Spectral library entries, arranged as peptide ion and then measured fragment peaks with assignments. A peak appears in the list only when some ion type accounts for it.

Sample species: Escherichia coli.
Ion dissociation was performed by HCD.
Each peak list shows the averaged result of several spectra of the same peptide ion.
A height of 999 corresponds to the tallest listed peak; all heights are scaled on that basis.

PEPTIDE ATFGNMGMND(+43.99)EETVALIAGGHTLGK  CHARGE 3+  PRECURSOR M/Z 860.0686
186.123 31 y2-H2O
201.123 90 y4-NH3++
204.134 201 y2
302.150 135 b3-H2O
317.218 79 y3
319.140 121 int. FGN
353.157 45 int. GGHT
418.264 149 y4
474.198 143 b5-NH3
491.225 43 b5
555.322 63 y5
612.345 121 y6
651.359 97 y7-H2O
669.367 667 y7
722.393 86 y8-H2O
740.404 999 y8
853.487 589 y9
948.560 30 y10-H2O
966.572 434 y10
1019.597 38 y11-H2O
1037.610 599 y11
1136.674 126 y12
1237.725 99 y13
Estimated confidence: 99%

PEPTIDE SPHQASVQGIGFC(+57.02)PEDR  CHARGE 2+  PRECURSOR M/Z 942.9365
175.119 249 y1
266.125 297 int. HQ
290.145 81 y2
304.140 170 b3-H2O
322.150 109 b3
337.160 73 int. HQA
450.211 79 b4
516.243 136 y4
521.245 84 b5
676.267 103 y5
789.366 79 b15-H2O++
798.377 295 b15++
835.410 68 b8
841.878 73 y15-H2O++
842.380 129 y15-NH3++
850.894 999 y15++
880.359 216 y7
881.348 103 y7 M+1
933.941 157 p-H2O++
934.439 271 p-NH3++
1005.513 74 b10
1050.470 262 y9
1161.503 79 y10-NH3
1178.526 237 y10
1277.599 117 y11
1278.621 74 y11 M+1
1364.631 271 y12
1435.665 478 y13
1546.688 77 y14-NH3
1563.720 208 y14
Estimated confidence: 99%